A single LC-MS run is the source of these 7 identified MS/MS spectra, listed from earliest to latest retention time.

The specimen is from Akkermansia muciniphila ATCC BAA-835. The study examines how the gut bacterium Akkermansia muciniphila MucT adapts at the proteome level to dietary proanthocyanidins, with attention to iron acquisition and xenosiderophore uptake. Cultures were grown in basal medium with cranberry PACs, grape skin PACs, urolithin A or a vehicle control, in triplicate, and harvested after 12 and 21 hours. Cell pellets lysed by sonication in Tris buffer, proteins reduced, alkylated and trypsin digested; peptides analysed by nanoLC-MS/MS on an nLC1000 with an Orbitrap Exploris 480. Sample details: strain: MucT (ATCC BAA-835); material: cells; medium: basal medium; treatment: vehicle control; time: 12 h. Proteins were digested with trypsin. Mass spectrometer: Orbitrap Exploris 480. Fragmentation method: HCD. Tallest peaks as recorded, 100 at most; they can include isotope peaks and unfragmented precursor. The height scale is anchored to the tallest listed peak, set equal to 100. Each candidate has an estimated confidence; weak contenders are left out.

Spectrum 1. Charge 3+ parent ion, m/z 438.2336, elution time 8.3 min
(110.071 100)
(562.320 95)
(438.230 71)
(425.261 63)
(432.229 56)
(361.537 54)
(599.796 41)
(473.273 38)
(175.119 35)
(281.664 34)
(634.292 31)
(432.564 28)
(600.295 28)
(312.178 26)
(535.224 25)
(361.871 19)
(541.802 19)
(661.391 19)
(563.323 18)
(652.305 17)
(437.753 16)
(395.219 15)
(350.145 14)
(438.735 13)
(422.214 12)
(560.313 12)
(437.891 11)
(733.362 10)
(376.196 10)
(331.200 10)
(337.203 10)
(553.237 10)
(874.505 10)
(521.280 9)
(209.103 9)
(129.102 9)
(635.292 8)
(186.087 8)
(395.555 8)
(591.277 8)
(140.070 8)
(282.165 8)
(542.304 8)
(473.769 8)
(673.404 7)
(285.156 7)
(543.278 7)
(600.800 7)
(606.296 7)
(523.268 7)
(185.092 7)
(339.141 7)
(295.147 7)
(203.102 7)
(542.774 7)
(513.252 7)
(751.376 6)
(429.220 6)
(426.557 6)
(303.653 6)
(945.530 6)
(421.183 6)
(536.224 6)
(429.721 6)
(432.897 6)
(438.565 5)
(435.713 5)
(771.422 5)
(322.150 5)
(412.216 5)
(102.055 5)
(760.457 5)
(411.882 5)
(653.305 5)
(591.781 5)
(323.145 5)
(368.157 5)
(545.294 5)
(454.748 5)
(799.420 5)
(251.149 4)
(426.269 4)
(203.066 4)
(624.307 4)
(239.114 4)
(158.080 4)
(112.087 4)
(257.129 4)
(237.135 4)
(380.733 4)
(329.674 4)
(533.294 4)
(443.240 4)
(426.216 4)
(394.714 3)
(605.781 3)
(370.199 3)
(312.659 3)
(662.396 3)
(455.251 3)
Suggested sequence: ETHANVVHLHR
Confidence: 0.99
Calculated monoisotopic mass: 1311.6796 Da
Fragment ions: 102.055 -> a1, 110.071 -> immonium H, 112.087 -> immonium R-NH3, 175.119 -> y1, 186.087 -> AN internal, 203.102 -> a2, 209.103 -> HA internal, 237.135 -> VH internal, 239.114 -> TH internal, 251.149 -> HL internal, 281.664 -> y4++, 282.165 -> y4++ M+1, 285.156 -> ANV internal, 295.147 -> y2-NH3, 312.178 -> y2, 323.145 -> HAN internal, 331.200 -> y5++, 350.145 -> b3-H2O, 361.537 -> y9+++, 361.871 -> y9+++ M+1, 368.157 -> b3, 380.733 -> y6++, 395.219 -> y10+++, 395.555 -> y10+++ M+1, 421.183 -> b4-H2O, 422.214 -> HANV internal, 425.261 -> y3, 426.269 -> y3 M+1, 432.229 -> precursor-H2O+++, 432.564 -> precursor-H2O+++ M+1, 432.897 -> precursor-H2O+++ M+2, 435.713 -> b8-H2O++, 473.273 -> y8++, 533.294 -> y9-NH3++, 535.224 -> b5-H2O, 536.224 -> b5-H2O M+1, 541.802 -> y9++, 542.304 -> y9++ M+1, 545.294 -> y4-NH3, 553.237 -> b5, 562.320 -> y4, 563.323 -> y4 M+1, 624.307 -> a6, 634.292 -> b6-H2O, 635.292 -> b6-H2O M+1, 652.305 -> b6, 653.305 -> b6 M+1, 661.391 -> y5, 662.396 -> y5 M+1, 733.362 -> b7-H2O, 751.376 -> b7, 760.457 -> y6, 874.505 -> y7, 945.530 -> y8

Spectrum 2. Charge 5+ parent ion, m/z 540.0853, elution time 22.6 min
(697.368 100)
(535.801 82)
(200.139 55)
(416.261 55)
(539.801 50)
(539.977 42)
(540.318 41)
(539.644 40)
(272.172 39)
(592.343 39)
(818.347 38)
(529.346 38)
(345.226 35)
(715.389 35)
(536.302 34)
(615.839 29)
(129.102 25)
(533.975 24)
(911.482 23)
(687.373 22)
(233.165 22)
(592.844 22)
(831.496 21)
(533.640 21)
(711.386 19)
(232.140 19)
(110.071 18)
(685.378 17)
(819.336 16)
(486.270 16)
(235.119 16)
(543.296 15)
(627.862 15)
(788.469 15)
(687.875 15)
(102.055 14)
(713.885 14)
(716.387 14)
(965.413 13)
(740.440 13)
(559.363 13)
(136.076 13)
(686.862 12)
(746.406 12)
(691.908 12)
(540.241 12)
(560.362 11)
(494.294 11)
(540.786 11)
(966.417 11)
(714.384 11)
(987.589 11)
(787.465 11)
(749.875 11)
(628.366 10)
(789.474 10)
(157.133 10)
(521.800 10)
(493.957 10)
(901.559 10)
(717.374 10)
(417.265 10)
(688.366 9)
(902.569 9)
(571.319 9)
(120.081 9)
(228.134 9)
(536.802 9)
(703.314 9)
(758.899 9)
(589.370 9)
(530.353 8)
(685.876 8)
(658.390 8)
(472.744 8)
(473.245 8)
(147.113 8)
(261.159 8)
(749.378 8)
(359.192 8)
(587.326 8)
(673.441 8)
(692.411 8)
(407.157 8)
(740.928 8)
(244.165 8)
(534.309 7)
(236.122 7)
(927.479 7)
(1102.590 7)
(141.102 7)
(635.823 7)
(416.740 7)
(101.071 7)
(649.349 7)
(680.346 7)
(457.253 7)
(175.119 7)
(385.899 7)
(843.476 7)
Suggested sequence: RGDKIKTGDVLADGPNTDQGELALGR
Confidence: 0.99
Calculated monoisotopic mass: 2695.3889 Da
Fragment ions: 101.071 -> immonium Q, 102.055 -> immonium E, 175.119 -> y1, 232.140 -> y2, 345.226 -> y3, 416.261 -> y4, 417.265 -> y4 M+1, 457.253 -> b4, 486.270 -> b9++, 529.346 -> y5, 530.353 -> y5 M+1, 535.801 -> b10++, 536.302 -> b10++ M+1, 536.802 -> b10++ M+2, 592.343 -> b11++, 592.844 -> b11++ M+1, 627.862 -> b12++, 628.366 -> b12++ M+1, 635.823 -> y12++, 658.390 -> y6, 680.346 -> b20+++, 685.378 -> b13++, 685.876 -> b13++ M+1, 713.885 -> b14++, 714.384 -> b14++ M+1, 843.476 -> y8, 927.479 -> b18++

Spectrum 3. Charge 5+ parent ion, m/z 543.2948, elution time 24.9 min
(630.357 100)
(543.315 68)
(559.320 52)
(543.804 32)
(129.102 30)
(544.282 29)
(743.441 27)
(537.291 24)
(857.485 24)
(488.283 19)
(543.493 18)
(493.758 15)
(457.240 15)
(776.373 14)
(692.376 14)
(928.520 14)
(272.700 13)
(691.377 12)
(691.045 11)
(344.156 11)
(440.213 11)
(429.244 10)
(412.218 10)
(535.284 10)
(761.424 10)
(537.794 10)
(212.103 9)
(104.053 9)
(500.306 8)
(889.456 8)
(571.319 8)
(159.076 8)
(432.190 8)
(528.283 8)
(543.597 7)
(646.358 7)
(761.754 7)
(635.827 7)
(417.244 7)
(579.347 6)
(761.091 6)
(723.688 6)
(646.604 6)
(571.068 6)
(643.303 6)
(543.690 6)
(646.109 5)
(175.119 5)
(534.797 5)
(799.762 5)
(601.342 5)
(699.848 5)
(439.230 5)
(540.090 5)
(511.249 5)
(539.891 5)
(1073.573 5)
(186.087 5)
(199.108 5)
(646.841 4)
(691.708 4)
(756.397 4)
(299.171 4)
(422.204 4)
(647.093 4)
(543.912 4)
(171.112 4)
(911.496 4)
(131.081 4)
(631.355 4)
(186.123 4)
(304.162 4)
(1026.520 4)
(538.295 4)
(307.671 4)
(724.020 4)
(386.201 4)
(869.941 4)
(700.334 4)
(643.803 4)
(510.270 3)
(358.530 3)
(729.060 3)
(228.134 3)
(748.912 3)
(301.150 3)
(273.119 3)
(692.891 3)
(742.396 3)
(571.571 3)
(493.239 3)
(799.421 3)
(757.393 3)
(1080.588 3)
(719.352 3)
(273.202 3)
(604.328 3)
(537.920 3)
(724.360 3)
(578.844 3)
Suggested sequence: MGKDPITCRPADLIKPGMEDLRKK
Confidence: 0.90
Calculated monoisotopic mass: 2711.4285 Da
Fragment ions: 104.053 -> immonium M, 129.102 -> y1-H2O, 272.700 -> y4++, 273.202 -> y4++ M+1, 358.530 -> y9+++, 432.190 -> b4, 493.239 -> b9-NH3++, 528.283 -> y9-H2O++, 537.291 -> y9++, 537.794 -> y9++ M+1, 538.295 -> y9++ M+2, 539.891 -> precursor-NH3^5, 540.090 -> precursor-NH3^5 M+1, 601.342 -> y10++, 643.303 -> b12++, 643.803 -> b12++ M+1, 691.045 -> y18+++, 691.377 -> y18+++ M+1, 691.708 -> y18+++ M+2, 699.848 -> b13++, 723.688 -> b20+++, 724.020 -> b20+++ M+1, 724.360 -> b20+++ M+2, 756.397 -> b14++, 761.091 -> y20+++, 761.424 -> y20+++ M+1, 761.754 -> y20+++ M+2, 799.421 -> y21+++, 799.762 -> y21+++ M+1, 1073.573 -> y9
Likely interfering peptide: ASANLAAALER (2+, m/z 543.80): 159.076 -> b2, 175.119 -> y1, 304.162 -> y2, 344.156 -> b4, 417.244 -> y3, 457.240 -> b5, 488.283 -> y4, 559.320 -> y5, 630.357 -> y6, 743.441 -> y7, 857.485 -> y8, 928.520 -> y9

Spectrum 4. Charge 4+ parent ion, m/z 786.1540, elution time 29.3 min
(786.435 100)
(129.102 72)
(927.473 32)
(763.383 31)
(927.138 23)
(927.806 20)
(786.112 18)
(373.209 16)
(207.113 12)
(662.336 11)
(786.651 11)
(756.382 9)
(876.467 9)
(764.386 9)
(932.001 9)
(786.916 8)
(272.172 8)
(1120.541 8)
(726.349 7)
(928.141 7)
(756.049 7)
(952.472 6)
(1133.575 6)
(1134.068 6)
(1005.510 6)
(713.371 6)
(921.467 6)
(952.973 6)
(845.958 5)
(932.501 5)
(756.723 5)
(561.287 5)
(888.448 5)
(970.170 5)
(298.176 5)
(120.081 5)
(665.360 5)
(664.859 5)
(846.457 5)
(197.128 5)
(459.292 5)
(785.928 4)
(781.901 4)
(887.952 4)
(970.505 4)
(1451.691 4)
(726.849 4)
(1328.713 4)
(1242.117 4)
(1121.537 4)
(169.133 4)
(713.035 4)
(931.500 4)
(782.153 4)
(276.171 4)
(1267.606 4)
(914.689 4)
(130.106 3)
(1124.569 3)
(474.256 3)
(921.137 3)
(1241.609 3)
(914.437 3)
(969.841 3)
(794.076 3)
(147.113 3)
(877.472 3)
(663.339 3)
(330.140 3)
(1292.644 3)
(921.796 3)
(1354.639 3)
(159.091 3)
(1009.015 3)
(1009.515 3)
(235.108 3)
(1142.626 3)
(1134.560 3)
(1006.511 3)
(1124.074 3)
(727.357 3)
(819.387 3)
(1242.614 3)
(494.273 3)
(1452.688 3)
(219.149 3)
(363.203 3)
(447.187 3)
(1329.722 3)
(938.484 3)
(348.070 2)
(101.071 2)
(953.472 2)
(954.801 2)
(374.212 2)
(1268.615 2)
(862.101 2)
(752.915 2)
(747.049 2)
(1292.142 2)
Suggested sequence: SFKPVTPSNRYKVWPSFDEITTSTPEK
Confidence: 0.99
Calculated monoisotopic mass: 3140.5819 Da
Fragment ions: 120.081 -> immonium F, 129.102 -> y1-H2O, 130.106 -> y1-H2O M+1, 147.113 -> y1, 159.091 -> immonium W, 169.133 -> PV-CO internal, 197.128 -> PV internal, 207.113 -> a2, 235.108 -> b2, 276.171 -> FK internal, 298.176 -> PVT internal, 363.203 -> b3, 373.209 -> y3, 374.212 -> y3 M+1, 447.187 -> PSFD internal, 474.256 -> y4, 561.287 -> y5, 662.336 -> y6, 663.339 -> y6 M+1, 713.035 -> b18+++, 713.371 -> b18+++ M+1, 726.349 -> y13++, 726.849 -> y13++ M+1, 727.357 -> y13++ M+2, 752.915 -> b13++, 756.049 -> b19+++, 756.382 -> b19+++ M+1, 756.723 -> b19+++ M+2, 763.383 -> y7, 764.386 -> y7 M+1, 781.901 -> precursor-NH3++++, 782.153 -> precursor-NH3++++ M+1, 819.387 -> y14++, 845.958 -> b14++, 846.457 -> b14++ M+1, 876.467 -> y8, 877.472 -> y8 M+1, 927.138 -> y24+++, 927.473 -> y24+++ M+1, 927.806 -> y24+++ M+2, 928.141 -> y24+++ M+3, 969.841 -> y25+++, 970.170 -> y25+++ M+1, 970.505 -> y25+++ M+2, 1005.510 -> y9, 1006.511 -> y9 M+1, 1120.541 -> y10, 1121.537 -> y10 M+1, 1133.575 -> b19++, 1134.068 -> b19++ M+1, 1134.560 -> b19++ M+2, 1241.609 -> y21++, 1242.117 -> y21++ M+1, 1242.614 -> y21++ M+2, 1267.606 -> y11, 1268.615 -> y11 M+1, 1292.142 -> y22++, 1292.644 -> y22++ M+1, 1354.639 -> y12, 1451.691 -> y13, 1452.688 -> y13 M+1

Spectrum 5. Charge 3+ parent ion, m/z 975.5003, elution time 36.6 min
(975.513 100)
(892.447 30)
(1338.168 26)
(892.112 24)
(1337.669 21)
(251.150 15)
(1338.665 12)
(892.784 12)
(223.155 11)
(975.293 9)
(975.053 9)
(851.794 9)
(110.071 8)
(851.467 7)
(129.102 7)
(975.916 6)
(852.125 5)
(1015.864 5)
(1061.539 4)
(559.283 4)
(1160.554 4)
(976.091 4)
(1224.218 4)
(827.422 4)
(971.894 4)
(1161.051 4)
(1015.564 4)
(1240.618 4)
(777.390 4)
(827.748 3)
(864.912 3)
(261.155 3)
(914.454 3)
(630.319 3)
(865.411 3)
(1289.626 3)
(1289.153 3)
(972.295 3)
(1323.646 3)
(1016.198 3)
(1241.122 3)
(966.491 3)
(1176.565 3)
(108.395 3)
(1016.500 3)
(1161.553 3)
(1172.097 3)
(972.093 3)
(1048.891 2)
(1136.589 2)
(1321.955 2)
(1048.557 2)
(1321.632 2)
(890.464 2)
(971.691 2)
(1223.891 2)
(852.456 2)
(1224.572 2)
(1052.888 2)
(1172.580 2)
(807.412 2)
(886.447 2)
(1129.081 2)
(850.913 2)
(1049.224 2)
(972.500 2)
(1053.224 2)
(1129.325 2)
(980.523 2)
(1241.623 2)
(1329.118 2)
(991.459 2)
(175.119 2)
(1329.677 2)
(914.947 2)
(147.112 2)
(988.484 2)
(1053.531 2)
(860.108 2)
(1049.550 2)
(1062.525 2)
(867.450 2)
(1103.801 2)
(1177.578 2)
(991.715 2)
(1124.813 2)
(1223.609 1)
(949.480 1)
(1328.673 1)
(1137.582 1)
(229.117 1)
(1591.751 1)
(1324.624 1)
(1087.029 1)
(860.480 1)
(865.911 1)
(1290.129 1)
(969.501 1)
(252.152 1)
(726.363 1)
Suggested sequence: HLPPHAVFFALGGEKFDGNLFAPEASR
Confidence: 0.98
Calculated monoisotopic mass: 2923.4769 Da
Fragment ions: 110.071 -> immonium H, 175.119 -> y1, 223.155 -> a2, 251.150 -> b2, 252.152 -> b2 M+1, 559.283 -> y5, 630.319 -> y6, 726.363 -> y13++, 777.390 -> y7, 890.464 -> y8, 892.112 -> y25+++, 892.447 -> y25+++ M+1, 892.784 -> y25+++ M+2, 969.501 -> precursor-H2O+++, 1061.539 -> y10, 1087.029 -> y20++, 1136.589 -> y21++, 1172.097 -> y22++, 1176.565 -> y11, 1177.578 -> y11 M+1, 1223.609 -> b23-NH3++, 1240.618 -> y23++, 1241.122 -> y23++ M+1, 1241.623 -> y23++ M+2, 1289.153 -> y24++, 1323.646 -> y12, 1328.673 -> y25-H2O++, 1337.669 -> y25++, 1338.168 -> y25++ M+1, 1338.665 -> y25++ M+2

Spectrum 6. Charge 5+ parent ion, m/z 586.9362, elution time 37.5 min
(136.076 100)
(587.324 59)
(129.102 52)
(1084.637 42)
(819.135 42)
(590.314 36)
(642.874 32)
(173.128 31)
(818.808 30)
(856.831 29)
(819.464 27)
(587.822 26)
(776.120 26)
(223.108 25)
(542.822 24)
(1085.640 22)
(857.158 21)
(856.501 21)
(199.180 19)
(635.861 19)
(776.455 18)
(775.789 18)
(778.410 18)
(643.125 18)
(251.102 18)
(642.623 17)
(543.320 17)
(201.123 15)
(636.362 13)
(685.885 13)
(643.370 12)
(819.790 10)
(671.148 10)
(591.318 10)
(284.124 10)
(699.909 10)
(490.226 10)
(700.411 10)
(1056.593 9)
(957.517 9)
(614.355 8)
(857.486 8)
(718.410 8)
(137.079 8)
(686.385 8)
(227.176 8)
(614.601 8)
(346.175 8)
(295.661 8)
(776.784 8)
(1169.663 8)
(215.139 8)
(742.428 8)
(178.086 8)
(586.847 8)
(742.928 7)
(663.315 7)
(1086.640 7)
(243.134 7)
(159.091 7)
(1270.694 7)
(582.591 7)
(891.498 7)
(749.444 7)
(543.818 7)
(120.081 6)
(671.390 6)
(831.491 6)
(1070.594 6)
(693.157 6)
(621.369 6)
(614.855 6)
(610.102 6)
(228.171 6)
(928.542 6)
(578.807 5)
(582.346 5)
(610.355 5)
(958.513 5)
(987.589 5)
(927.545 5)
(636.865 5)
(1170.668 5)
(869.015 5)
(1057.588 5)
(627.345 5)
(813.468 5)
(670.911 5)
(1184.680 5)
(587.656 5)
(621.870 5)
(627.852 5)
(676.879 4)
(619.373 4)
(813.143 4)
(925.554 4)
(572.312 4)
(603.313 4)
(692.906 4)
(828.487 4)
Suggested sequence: YSILEGGSRIPFIVKWPGVIKPGTTSK
Confidence: 0.99
Calculated monoisotopic mass: 2929.6429 Da
Fragment ions: 120.081 -> immonium F, 129.102 -> y1-H2O, 136.076 -> immonium Y, 137.079 -> immonium Y M+1, 159.091 -> immonium W, 173.128 -> SI-CO internal, 199.180 -> IL-CO internal, 201.123 -> SI internal, 215.139 -> LE-CO internal, 223.108 -> a2, 227.176 -> IL internal, 228.171 -> VK internal, 243.134 -> LE internal, 251.102 -> b2, 295.661 -> y6++, 346.175 -> b3-H2O, 542.822 -> y11++, 543.320 -> y11++ M+1, 543.818 -> y11++ M+2, 578.807 -> b11-NH3++, 590.314 -> y6, 591.318 -> y6 M+1, 627.345 -> y12-NH3++, 627.852 -> y12-NH3++ M+1, 635.861 -> y12++, 636.362 -> y12++ M+1, 636.865 -> y12++ M+2, 699.909 -> y13++, 700.411 -> y13++ M+1, 718.410 -> y7, 749.444 -> y14++, 775.789 -> y22+++, 776.120 -> y22+++ M+1, 776.455 -> y22+++ M+2, 776.784 -> y22+++ M+3, 818.808 -> y23+++, 819.135 -> y23+++ M+1, 819.464 -> y23+++ M+2, 831.491 -> y8, 856.501 -> y24+++, 856.831 -> y24+++ M+1, 857.158 -> y24+++ M+2, 857.486 -> y24+++ M+3, 987.589 -> y10, 1084.637 -> y11, 1085.640 -> y11 M+1, 1086.640 -> y11 M+2

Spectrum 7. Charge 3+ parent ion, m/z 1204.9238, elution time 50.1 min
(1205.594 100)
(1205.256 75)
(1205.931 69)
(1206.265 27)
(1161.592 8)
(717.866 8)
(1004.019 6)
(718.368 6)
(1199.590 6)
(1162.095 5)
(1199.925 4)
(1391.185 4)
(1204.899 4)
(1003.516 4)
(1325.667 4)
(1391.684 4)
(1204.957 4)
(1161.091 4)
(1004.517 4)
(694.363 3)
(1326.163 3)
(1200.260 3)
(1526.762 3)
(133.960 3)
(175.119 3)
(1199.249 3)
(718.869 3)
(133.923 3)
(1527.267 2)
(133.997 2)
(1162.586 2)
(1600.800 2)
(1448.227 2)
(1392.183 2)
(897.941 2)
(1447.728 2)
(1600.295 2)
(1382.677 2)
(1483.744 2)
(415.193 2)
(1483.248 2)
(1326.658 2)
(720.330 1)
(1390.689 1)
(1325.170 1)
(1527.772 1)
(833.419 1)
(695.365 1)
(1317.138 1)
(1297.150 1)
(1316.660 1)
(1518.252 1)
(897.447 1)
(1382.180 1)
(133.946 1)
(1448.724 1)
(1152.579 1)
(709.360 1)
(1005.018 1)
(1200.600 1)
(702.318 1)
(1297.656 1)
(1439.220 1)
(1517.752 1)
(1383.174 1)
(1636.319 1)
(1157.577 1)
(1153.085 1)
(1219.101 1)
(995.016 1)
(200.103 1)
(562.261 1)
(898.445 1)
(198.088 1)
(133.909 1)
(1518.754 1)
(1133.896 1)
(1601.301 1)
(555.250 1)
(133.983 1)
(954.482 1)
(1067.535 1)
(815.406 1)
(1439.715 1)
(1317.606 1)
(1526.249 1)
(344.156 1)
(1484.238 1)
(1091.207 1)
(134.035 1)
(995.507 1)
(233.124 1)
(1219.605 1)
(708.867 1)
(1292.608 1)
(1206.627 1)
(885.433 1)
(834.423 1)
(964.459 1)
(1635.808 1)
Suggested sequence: GSAQAFSAIMGGVDSIDVLPFDAAVRMPDEFSRR
Confidence: 0.99
Calculated monoisotopic mass: 3611.7501 Da
Fragment ions: 175.119 -> y1, 198.088 -> b3-H2O, 200.103 -> AQ internal, 344.156 -> b4, 415.193 -> b5, 562.261 -> b6, 694.363 -> y5, 695.365 -> y5 M+1, 702.318 -> b8-H2O, 708.867 -> y12-H2O++, 709.360 -> y12-NH3++, 717.866 -> y12++, 718.368 -> y12++ M+1, 718.869 -> y12++ M+2, 720.330 -> b8, 815.406 -> b9-H2O, 833.419 -> b9, 834.423 -> b9 M+1, 897.447 -> y15++, 897.941 -> y15++ M+1, 898.445 -> y15++ M+2, 964.459 -> b10, 995.016 -> y17-NH3++, 1003.516 -> y17++, 1004.019 -> y17++ M+1, 1004.517 -> y17++ M+2, 1005.018 -> y17++ M+3, 1152.579 -> y20-NH3++, 1153.085 -> y20-NH3++ M+1, 1161.091 -> y20++, 1161.592 -> y20++ M+1, 1162.095 -> y20++ M+2, 1162.586 -> y20++ M+3, 1199.249 -> precursor-NH3+++, 1199.590 -> precursor-NH3+++ M+1, 1199.925 -> precursor-NH3+++ M+2, 1200.260 -> precursor-NH3+++ M+3, 1292.608 -> b14, 1316.660 -> y24-NH3++, 1325.170 -> y24++, 1325.667 -> y24++ M+1, 1326.163 -> y24++ M+2, 1326.658 -> y24++ M+3, 1382.180 -> y25-NH3++, 1382.677 -> y25-NH3++ M+1, 1383.174 -> y25-NH3++ M+2, 1390.689 -> y25++, 1391.185 -> y25++ M+1, 1391.684 -> y25++ M+2, 1392.183 -> y25++ M+3, 1517.752 -> y28-NH3++, 1518.252 -> y28-NH3++ M+1, 1518.754 -> y28-NH3++ M+2, 1526.249 -> y28++, 1526.762 -> y28++ M+1, 1527.267 -> y28++ M+2, 1527.772 -> y28++ M+3